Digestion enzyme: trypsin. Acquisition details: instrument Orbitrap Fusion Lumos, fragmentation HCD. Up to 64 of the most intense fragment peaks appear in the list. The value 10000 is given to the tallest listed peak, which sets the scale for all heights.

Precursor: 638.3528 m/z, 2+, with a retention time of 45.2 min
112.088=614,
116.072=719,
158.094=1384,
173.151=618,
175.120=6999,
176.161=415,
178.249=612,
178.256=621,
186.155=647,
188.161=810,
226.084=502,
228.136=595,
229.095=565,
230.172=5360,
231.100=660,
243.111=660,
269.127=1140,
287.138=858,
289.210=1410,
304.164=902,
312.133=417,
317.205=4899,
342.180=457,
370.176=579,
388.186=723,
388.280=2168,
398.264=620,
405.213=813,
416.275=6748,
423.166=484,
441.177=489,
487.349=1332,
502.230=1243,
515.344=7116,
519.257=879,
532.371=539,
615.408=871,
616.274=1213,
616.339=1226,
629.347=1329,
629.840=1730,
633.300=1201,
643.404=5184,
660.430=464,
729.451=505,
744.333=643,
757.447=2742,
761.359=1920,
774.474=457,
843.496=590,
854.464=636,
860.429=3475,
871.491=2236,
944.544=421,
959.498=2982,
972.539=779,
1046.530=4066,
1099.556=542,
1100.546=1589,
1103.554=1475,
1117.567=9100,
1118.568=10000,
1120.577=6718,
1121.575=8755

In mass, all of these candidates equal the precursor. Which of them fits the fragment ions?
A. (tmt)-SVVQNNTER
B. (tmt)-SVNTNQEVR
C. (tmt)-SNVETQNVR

Best fit: A

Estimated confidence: 0.99
Interpreted peaks: 515.344 b3; 175.120 y1; 416.275 b2; 230.172 cleaved tag; 643.404 b4; 317.205 b1; 860.429 y7; 959.498 y8; 757.447 b5; 871.491 b6; 388.280 a2; 761.359 y6; 629.840 parent-NH3²⁺; 289.210 a1; 158.094 y1-NH3; 487.349 a3; 629.347 parent-H2O²⁺; 502.230 y4-NH3; 616.274 y5-NH3; 633.300 y5; 304.164 y2; 519.257 y4; 615.408 a4; 287.138 y2-NH3; 405.213 y3; 972.539 b7; 388.186 y3-NH3; 231.100 int(TE); 243.111 int(QN); 744.333 y6-NH3; 854.464 b6-NH3; 398.264 b2-H2O; 112.088 imm R-NH3; 228.136 int(VQ); 843.496 a6; 229.095 int(NN); 729.451 a5; 342.180 int(VQN); 944.544 a7